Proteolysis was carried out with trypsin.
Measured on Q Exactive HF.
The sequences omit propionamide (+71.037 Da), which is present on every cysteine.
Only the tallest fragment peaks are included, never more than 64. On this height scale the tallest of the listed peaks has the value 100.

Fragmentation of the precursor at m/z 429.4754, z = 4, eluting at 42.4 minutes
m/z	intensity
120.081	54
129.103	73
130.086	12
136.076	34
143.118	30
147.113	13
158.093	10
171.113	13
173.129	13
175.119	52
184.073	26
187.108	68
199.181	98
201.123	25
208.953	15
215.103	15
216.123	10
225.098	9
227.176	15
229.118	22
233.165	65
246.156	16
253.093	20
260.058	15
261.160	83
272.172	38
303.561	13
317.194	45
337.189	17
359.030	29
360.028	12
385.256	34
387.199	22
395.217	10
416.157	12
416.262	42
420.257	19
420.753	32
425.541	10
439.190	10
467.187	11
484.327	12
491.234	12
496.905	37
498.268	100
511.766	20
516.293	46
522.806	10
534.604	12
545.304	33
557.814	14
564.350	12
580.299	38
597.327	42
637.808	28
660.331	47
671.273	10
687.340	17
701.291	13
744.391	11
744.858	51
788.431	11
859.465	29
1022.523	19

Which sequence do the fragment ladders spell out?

Precursor (4+) at m/z 429.4754: neutral mass 1713.872 Da.

Stepping through the y ions from the C-terminus, beginning from water plus a proton (19.018):
y1 175.119: +156.101 = R
y2 246.156: +71.037 = A
y3 317.194: +71.038 = A
y4 416.262: +99.068 = V
y5 545.304: +129.042 = E
y6 660.331: +115.027 = D
y7 788.431: +128.100 = K
y8 859.465: +71.034 = A
y9 1022.523: +163.058 = Y
Last y ion to whole peptide (MH+): 692.36 = a stretch that the mass alone does not identify

Result: {692.36}YAKDEVAAR, incomplete where a mass is shown.

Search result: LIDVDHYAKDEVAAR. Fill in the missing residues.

The gap of 692.36 is LIDVDH, calculated 692.349.
Total: 1713.869 Da calculated, 1713.872 Da from the precursor.

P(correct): 99%
Assignments:
  136.076 imm(Y)
  158.093 y1-NH3
  175.119 y1
  199.181 a2
  227.176 b2
  246.156 y2
  317.194 y3
  387.199 y10^3+
  416.157 internal-DHY
  416.262 y4
  425.541 y11^3+
  467.187 internal-DVDH
  496.905 y13^3+
  511.766 y9^2+
  534.604 y14^3+
  545.304 y5
  580.299 y10^2+
  637.808 y11^2+
  660.331 y6
  687.340 y12^2+
  744.858 y13^2+
  788.431 y7
  859.465 y8
  1022.523 y9